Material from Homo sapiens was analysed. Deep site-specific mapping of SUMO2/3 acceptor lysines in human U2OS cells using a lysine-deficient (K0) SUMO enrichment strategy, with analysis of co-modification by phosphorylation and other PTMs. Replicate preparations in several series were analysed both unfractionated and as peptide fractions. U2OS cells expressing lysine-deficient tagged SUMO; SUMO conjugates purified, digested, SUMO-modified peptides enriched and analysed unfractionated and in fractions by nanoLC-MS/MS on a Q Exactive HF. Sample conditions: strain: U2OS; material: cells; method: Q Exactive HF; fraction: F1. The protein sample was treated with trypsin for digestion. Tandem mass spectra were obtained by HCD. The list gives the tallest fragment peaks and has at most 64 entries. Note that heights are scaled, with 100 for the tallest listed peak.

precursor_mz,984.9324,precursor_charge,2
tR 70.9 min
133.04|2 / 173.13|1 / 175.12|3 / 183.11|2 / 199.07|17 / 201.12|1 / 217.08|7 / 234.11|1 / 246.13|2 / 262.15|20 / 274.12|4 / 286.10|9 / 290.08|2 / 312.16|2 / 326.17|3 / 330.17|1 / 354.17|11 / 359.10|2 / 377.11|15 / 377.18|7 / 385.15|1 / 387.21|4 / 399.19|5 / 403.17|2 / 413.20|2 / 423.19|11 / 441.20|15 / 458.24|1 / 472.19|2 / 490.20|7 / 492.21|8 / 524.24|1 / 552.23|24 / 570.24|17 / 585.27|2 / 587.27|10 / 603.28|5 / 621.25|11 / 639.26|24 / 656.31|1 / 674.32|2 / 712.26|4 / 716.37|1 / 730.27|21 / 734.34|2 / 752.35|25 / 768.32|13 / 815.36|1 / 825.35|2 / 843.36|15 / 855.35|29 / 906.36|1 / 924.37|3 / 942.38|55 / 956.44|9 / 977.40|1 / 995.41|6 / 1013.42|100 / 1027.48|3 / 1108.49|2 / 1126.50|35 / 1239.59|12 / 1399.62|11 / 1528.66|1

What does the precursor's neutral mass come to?
In daltons, 1967.850, from (m/z − 1.00728) × 2.

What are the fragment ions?
immonium C(cam) 133.04
int. IS-CO 173.13
y1 175.12
int. IS-H2O 183.11
int. SE-H2O 199.07
int. IS 201.12
int. SE 217.08
int. C[+57.0215]L-CO 246.13
y2 262.15
int. C[+57.0215]L 274.12
int. EC[+57.0215] 290.08
int. EIS-H2O 312.16
a3 326.17
int. EIS 330.17
b3 354.17
int. SEC[+57.0215]-H2O 359.10
int. SEC[+57.0215] 377.11
y3 377.18
int. EC[+57.0215]L-H2O 385.15
int. C[+57.0215]LI 387.21
int. EC[+57.0215]L 403.17
a4 413.20
b4-H2O 423.19
b4 441.20
int. C[+57.0215]LIA 458.24
int. ISEC[+57.0215] 490.20
y4 492.21
b5-H2O 552.23
b5 570.24
y5 621.25
b6-H2O 712.26
b6 730.27
y6 768.32
a7 815.36
b7-H2O 825.35
b7 843.36
y7 855.35
y8-H2O 924.37
y8 942.38
b8 956.44
y9-H2O 995.41
y9 1013.42
b9 1027.48
y10-H2O 1108.49
y10 1126.50
y11 1239.59
y12 1399.62
y13 1528.66

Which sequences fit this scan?
[-17.0265]-QEISEC[+57.0215]LIASSFEDDSR - 99%

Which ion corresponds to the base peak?
The peak at m/z 1013.42 comes from y9, that is, the last 9 residues (ASSFEDDSR), charge 1+.

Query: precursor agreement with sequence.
+4.3 ppm, based on a calculated m/z of 984.9282.

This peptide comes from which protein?
MAX gene-associated protein (MGA, Q8IWI9), residues 350 to 366.